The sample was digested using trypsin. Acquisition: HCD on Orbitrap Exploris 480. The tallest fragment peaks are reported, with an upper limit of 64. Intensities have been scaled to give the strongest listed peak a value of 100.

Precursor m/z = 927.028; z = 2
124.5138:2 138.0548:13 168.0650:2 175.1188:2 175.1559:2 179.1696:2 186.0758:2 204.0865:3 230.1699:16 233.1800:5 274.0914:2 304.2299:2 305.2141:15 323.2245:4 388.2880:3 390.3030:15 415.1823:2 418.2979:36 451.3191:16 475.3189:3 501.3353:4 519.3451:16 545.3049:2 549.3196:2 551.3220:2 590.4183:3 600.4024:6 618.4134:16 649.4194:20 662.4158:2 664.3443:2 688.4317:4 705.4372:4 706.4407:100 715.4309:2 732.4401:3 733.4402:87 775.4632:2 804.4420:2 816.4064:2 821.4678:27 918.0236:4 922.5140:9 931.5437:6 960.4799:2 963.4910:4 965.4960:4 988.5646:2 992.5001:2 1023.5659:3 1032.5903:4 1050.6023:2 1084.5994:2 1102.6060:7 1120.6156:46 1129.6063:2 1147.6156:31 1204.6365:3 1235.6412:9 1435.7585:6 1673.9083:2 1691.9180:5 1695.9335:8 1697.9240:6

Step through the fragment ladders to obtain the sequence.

A neutral mass of 1852.041 Da follows from the precursor at m/z 927.028 with charge 2+.

In the y series, reading runs from the C-terminus and begins at water plus a proton (19.018):
y1 451.3191: +432.3013 = K(+304.21)
y3 649.4194: +198.1003 = a gap that could be P + T
y4 706.4407: +57.0213 = G
y5 821.4678: +115.0271 = D
y6 922.5140: +101.0462 = T
y7 1023.5659: +101.0519 = T
y8 1120.6156: +97.0497 = P
y9 1235.6412: +115.0256 = D
y11 1435.7585: +200.1173 = a gap that could be L/I + S, or T + V
What remains between the final y ion and the whole peptide (MH+)? 417.29 = L/I with the terminal +304.21

The b series is read from the N-terminus and starts from a proton (1.007):
b1 418.2979: +417.2906 = L/I with the terminal +304.21
b2 519.3451: +101.0472 = T
b3 618.4134: +99.0683 = V
b4 733.4402: +115.0268 = D
b6 931.5437: +198.1035 = a gap that could be P + T
b7 1032.5903: +101.0466 = T
b8 1147.6156: +115.0253 = D
b9 1204.6365: +57.0209 = G
Spacing between the final b ion and MH+ minus water: 630.40 = residues not identified by this step

Reading, N- to C-terminus: [TMTpro]-LTVDPTTDG<gap 198.1003>K[TMTpro] (unresolved stretches are given as masses). Read L as L or I.

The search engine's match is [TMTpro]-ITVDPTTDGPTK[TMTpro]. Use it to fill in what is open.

PT weighs 198.100, for the gap of 198.1003.
The whole peptide comes to 1852.044 Da, against 1852.041 measured.

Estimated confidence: confident, 99%
Fragment matches: y1 = 451.3191 | y3 = 649.4194 | y4 = 706.4407 | y5 = 821.4678 | y6 = 922.5140 | y7 = 1023.5659 | y8 = 1120.6156 | y9 = 1235.6412 | y11 = 1435.7585 | b1 = 418.2979 | b2 = 519.3451 | b3 = 618.4134 | b4 = 733.4402 | b6 = 931.5437 | b7 = 1032.5903 | b8 = 1147.6156 | b9 = 1204.6365 | y4-H2O = 688.4317 | y5-NH3 = 804.4420 | y8-H2O = 1102.6060 | b2-H2O = 501.3353 | b3-H2O = 600.4024 | b4-H2O = 715.4309 | b8-H2O = 1129.6063 | a1 = 390.3030 | a3 = 590.4183 | p-H2O++ = 918.0236 | DPTT internal = 415.1823 | cleaved tag = 305.2141